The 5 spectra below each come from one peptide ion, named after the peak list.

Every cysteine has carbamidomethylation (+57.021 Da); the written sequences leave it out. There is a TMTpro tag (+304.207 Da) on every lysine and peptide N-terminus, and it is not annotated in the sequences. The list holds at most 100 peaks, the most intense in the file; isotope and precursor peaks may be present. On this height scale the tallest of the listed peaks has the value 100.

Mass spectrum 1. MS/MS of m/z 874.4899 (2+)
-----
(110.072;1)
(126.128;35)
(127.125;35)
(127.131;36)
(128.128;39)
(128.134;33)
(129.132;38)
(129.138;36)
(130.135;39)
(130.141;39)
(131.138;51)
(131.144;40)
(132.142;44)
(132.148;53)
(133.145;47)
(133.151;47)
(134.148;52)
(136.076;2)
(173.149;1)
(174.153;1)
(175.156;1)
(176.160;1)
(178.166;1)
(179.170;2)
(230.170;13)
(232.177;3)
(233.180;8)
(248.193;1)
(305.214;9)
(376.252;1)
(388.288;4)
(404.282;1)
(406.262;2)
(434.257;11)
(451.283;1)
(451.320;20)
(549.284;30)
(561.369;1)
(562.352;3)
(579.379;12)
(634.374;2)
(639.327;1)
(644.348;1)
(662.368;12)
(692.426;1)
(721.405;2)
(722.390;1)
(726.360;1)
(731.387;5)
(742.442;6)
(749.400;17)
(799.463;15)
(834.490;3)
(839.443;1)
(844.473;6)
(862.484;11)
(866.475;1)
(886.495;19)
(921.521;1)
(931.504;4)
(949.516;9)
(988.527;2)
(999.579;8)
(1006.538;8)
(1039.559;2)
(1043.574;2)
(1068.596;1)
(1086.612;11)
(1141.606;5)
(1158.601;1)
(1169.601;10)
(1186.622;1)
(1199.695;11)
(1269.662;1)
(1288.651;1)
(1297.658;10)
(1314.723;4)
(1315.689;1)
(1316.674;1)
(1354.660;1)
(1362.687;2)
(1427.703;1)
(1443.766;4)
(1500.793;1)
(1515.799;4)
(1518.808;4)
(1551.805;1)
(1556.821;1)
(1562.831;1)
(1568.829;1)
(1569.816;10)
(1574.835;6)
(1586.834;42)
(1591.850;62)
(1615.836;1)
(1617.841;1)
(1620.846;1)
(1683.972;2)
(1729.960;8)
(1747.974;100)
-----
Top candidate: EDLSLSGYQK - 99%
Modifications: only the fixed ones | Monoisotopic mass: 1746.9649 Da | Precursor mass error: +0.2 ppm | Share of listed intensity explained: 83% | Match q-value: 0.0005 | Protein match: Twinfilin-2 (TWF2, A0A9F2R3W7) | Location: 29-38 | Order taken from the database: none
Interpreted peaks: reporter ion = 126.128 | reporter ion = 127.125 | reporter ion = 127.131 | reporter ion = 128.128 | reporter ion = 128.134 | reporter ion = 129.132 | reporter ion = 129.138 | reporter ion = 130.135 | reporter ion = 130.141 | reporter ion = 131.138 | reporter ion = 131.144 | reporter ion = 132.142 | reporter ion = 132.148 | reporter ion = 133.145 | reporter ion = 133.151 | reporter ion = 134.148 | imm. Y = 136.076 | cleaved tag = 305.214 | a1 = 406.262 | b1 = 434.257 | y1 = 451.320 | b2 = 549.284 | y2-H2O = 561.369 | y2-NH3 = 562.352 | y2 = 579.379 | a3 = 634.374 | b3 = 662.368 | a4 = 721.405 | b4-H2O = 731.387 | y3 = 742.442 | b4 = 749.400 | y4 = 799.463 | a5 = 834.490 | b5-H2O = 844.473 | b5 = 862.484 | y5 = 886.495 | a6 = 921.521 | b6-H2O = 931.504 | b6 = 949.516 | b7-H2O = 988.527 | y6 = 999.579 | b7 = 1006.538 | y7-H2O = 1068.596 | y7 = 1086.612 | a8 = 1141.606 | b8 = 1169.601 | y8 = 1199.695 | a9 = 1269.662 | b9 = 1297.658 | y9 = 1314.723 | parent = 1747.974

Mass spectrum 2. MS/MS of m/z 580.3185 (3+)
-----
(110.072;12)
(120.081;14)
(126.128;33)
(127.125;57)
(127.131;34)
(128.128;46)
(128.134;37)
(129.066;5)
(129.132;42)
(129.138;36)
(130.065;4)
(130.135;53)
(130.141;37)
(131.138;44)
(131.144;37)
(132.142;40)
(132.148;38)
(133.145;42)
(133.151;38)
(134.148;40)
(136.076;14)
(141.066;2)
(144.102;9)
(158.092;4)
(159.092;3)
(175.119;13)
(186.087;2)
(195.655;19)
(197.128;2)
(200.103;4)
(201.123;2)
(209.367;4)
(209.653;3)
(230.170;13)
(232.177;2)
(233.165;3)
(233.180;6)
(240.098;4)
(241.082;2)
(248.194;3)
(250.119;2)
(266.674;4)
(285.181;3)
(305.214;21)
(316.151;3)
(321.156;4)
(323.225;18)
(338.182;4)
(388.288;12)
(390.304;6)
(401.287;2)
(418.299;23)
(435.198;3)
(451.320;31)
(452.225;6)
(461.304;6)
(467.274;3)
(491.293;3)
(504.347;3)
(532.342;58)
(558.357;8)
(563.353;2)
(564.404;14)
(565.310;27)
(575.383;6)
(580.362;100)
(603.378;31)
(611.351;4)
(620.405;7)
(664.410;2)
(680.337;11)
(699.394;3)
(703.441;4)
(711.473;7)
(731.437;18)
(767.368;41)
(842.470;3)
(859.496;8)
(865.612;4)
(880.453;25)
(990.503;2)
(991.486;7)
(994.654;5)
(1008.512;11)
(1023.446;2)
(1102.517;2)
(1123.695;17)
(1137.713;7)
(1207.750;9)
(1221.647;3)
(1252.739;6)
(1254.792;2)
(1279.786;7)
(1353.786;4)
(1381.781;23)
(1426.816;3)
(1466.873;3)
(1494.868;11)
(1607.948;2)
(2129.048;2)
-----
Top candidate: INAQQLSDLNYR - 99%
Modifications: only the fixed ones | Monoisotopic mass: 1737.9334 Da | Precursor mass error: +0.1 ppm | Share of listed intensity explained: 69% | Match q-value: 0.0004 | Protein match: Nebulin-related-anchoring protein-like (LOC103055167, A0A9F2RCD1) | Location: 497-508 | Order taken from the database: none
Interpreted peaks: reporter ion = 126.128 | reporter ion = 127.125 | reporter ion = 127.131 | reporter ion = 128.128 | reporter ion = 128.134 | reporter ion = 129.132 | reporter ion = 129.138 | reporter ion = 130.135 | reporter ion = 130.141 | reporter ion = 131.138 | reporter ion = 131.144 | reporter ion = 132.142 | reporter ion = 132.148 | reporter ion = 133.145 | reporter ion = 133.151 | reporter ion = 134.148 | imm. Y = 136.076 | y1-NH3 = 158.092 | y1 = 175.119 | internal NA = 186.087 | internal AQ = 200.103 | internal LS = 201.123 | cleaved tag = 305.214 | internal LSD = 316.151 | y2-NH3 = 321.156 | y2 = 338.182 | a1 = 390.304 | b1 = 418.299 | y3-NH3 = 435.198 | y3 = 452.225 | a2 = 504.347 | b2 = 532.342 | y4 = 565.310 | a3 = 575.383 | b3 = 603.378 | y5 = 680.337 | a4 = 703.441 | b4 = 731.437 | y6 = 767.368 | b5-NH3 = 842.470 | b5 = 859.496 | y7 = 880.453 | y8-H2O = 990.503 | y8-NH3 = 991.486 | y8 = 1008.512

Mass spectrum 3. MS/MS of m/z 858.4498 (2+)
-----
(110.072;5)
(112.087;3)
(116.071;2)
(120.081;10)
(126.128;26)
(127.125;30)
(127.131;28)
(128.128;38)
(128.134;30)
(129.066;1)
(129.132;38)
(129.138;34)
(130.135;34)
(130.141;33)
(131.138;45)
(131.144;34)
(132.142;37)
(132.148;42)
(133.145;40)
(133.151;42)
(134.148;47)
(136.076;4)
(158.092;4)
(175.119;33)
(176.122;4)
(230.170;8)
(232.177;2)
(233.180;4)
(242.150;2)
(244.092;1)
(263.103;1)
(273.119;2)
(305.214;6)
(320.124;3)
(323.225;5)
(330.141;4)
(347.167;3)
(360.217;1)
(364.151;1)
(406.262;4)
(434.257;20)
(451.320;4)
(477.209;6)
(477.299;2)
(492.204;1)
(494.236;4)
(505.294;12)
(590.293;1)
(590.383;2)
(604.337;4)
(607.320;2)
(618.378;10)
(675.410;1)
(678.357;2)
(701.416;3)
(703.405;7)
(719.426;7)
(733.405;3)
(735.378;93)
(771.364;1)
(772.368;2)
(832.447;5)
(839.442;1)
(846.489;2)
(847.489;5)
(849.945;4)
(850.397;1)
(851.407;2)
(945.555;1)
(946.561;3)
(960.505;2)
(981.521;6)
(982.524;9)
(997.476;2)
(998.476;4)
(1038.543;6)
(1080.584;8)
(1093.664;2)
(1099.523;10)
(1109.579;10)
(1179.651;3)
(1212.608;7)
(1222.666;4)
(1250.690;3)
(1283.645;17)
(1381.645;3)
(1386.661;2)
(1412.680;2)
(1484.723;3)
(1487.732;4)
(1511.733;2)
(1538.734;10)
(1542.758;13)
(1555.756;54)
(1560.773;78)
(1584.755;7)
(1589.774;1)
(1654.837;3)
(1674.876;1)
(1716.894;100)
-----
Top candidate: EALTFDGALFGDR - 99%
Modifications: only the fixed ones | Monoisotopic mass: 1714.8851 Da | Precursor mass error: -0.0 ppm | Share of listed intensity explained: 67% | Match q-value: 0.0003 | Protein match: Eukaryotic translation initiation factor 4H (EIF4H, A0A9F2QVU2) | Location: 96-108 | Order taken from the database: F5-D6, G11-D12
Interpreted peaks: imm. R-NH3 = 112.087 | imm. F = 120.081 | reporter ion = 126.128 | reporter ion = 127.125 | reporter ion = 127.131 | reporter ion = 128.128 | reporter ion = 128.134 | reporter ion = 129.132 | reporter ion = 129.138 | reporter ion = 130.135 | reporter ion = 130.141 | reporter ion = 131.138 | reporter ion = 131.144 | reporter ion = 132.142 | reporter ion = 132.148 | reporter ion = 133.145 | reporter ion = 133.151 | reporter ion = 134.148 | y1-NH3 = 158.092 | y1 = 175.119 | y1 iso1 = 176.122 | internal GAL = 242.150 | internal DGA = 244.092 | y2-NH3 = 273.119 | cleaved tag = 305.214 | internal FDG = 320.124 | y3-NH3 = 330.141 | y3 = 347.167 | internal TFD = 364.151 | a1 = 406.262 | b1 = 434.257 | y4-NH3 = 477.209 | a2 = 477.299 | y4 = 494.236 | b2 = 505.294 | y5-NH3 = 590.293 | a3 = 590.383 | y5 = 607.320 | b3 = 618.378 | y6 = 678.357 | b4-H2O = 701.416 | b4 = 719.426 | y7 = 735.378 | b6 = 981.521 | y9 = 997.476 | b7 = 1038.543 | b8 = 1109.579 | b9 = 1222.666

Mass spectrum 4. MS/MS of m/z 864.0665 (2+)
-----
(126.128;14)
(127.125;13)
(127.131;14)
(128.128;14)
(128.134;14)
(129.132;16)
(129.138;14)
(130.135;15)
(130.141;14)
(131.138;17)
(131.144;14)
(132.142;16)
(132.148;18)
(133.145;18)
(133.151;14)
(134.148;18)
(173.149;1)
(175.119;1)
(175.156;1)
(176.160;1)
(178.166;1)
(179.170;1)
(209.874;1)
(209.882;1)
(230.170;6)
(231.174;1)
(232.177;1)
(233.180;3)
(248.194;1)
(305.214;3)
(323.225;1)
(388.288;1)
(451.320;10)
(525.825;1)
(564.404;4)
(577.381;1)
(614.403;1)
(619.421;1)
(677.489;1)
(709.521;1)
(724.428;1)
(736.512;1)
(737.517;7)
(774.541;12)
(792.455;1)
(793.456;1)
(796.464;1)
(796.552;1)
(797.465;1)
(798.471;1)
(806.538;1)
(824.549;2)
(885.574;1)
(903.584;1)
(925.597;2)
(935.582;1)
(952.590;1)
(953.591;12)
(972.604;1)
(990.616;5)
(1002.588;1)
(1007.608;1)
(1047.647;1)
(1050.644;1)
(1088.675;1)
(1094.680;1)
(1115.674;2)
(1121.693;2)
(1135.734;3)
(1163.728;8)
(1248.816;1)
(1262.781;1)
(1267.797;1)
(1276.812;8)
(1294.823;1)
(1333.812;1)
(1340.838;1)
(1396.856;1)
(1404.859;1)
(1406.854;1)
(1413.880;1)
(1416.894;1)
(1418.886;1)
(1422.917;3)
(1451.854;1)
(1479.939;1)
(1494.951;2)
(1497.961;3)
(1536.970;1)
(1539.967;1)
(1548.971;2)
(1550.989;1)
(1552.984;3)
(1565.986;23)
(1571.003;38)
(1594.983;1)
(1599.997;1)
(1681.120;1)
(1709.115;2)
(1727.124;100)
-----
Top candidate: KSEPIIK - 99%
Modifications: only the fixed ones | Monoisotopic mass: 1726.1174 Da | Precursor mass error: +0.6 ppm | Share of listed intensity explained: 79% | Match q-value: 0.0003 | Protein match: NADH-cytochrome b5 reductase (LOC103065095, A0A9F5N0A7) | Location: 183-189 | Order taken from the database: none
Interpreted peaks: reporter ion = 126.128 | reporter ion = 127.125 | reporter ion = 127.131 | reporter ion = 128.128 | reporter ion = 128.134 | reporter ion = 129.132 | reporter ion = 129.138 | reporter ion = 130.135 | reporter ion = 130.141 | reporter ion = 131.138 | reporter ion = 131.144 | reporter ion = 132.142 | reporter ion = 132.148 | reporter ion = 133.145 | reporter ion = 133.151 | reporter ion = 134.148 | cleaved tag = 305.214 | y1 = 451.320 | b4++ = 525.825 | y2 = 564.404 | y3 = 677.489 | a1 = 709.521 | b1 = 737.517 | y4 = 774.541 | a2 = 796.552 | b2-H2O = 806.538 | b2 = 824.549 | y5-H2O = 885.574 | y5 = 903.584 | a3 = 925.597 | b3-H2O = 935.582 | b3 = 953.591 | y6-H2O = 972.604 | y6 = 990.616 | b4 = 1050.644 | a5 = 1135.734 | b5 = 1163.728 | a6 = 1248.816 | b6 = 1276.812 | parent = 1727.124

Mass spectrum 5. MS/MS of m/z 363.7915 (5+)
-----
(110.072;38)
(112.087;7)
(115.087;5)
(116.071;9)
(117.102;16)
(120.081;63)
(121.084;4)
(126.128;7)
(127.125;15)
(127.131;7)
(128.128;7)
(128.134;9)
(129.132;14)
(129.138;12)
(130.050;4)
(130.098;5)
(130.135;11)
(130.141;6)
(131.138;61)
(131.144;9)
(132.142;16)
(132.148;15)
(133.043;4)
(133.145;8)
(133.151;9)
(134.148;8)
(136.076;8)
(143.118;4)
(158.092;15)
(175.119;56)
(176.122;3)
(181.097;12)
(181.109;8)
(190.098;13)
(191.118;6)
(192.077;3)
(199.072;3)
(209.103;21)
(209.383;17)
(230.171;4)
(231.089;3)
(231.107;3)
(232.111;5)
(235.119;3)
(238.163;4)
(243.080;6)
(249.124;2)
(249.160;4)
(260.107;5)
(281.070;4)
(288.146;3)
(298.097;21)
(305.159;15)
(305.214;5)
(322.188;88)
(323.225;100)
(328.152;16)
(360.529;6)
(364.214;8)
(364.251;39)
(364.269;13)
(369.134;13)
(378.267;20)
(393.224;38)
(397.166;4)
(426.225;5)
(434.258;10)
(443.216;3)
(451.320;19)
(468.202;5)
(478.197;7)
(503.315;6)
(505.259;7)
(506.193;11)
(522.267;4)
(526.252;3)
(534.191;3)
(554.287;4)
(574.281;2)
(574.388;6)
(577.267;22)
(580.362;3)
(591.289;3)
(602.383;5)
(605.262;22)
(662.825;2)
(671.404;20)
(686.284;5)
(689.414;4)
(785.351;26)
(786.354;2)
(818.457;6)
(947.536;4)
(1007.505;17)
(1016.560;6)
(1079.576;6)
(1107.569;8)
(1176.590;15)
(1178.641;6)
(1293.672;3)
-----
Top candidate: VCHAHPTVSEAFR - 98%
Modifications: only the fixed ones | Monoisotopic mass: 1813.9218 Da | Precursor mass error: -0.4 ppm | Share of listed intensity explained: 48% | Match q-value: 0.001 | Protein match: Dihydrolipoyl dehydrogenase (DLD, A0A9F5JBR0) | Location: 476-488 | Order taken from the database: V1-T7, V8-S9
Interpreted peaks: imm. H = 110.072 | imm. R-NH3 = 112.087 | imm. F = 120.081 | imm. F iso1 = 121.084 | reporter ion = 126.128 | reporter ion = 127.125 | reporter ion = 127.131 | reporter ion = 128.128 | reporter ion = 128.134 | reporter ion = 129.132 | reporter ion = 129.138 | reporter ion = 130.135 | reporter ion = 130.141 | reporter ion = 131.138 | reporter ion = 131.144 | reporter ion = 132.142 | reporter ion = 132.148 | imm. C(cam) = 133.043 | reporter ion = 133.145 | reporter ion = 133.151 | reporter ion = 134.148 | y1-NH3 = 158.092 | y1 = 175.119 | y1 iso1 = 176.122 | y2-NH3 = 305.159 | cleaved tag = 305.214 | y2 = 322.188 | internal CHA = 369.134 | y3 = 393.224 | internal HAHP = 443.216 | internal CHAH = 506.193 | y4 = 522.267 | b7++ = 554.287 | y5-H2O = 591.289 | a7 = 1079.576 | b7 = 1107.569 | b9 = 1293.672

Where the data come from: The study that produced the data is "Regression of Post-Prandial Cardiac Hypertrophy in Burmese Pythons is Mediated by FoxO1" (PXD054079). Sample source (organism): Python bivittatus. Digestion enzyme: trypsin. Instrument of acquisition: Q Exactive HF-X. Peaks come from MaxQuant's processed lists, in which most multiply charged fragments are given as 1+.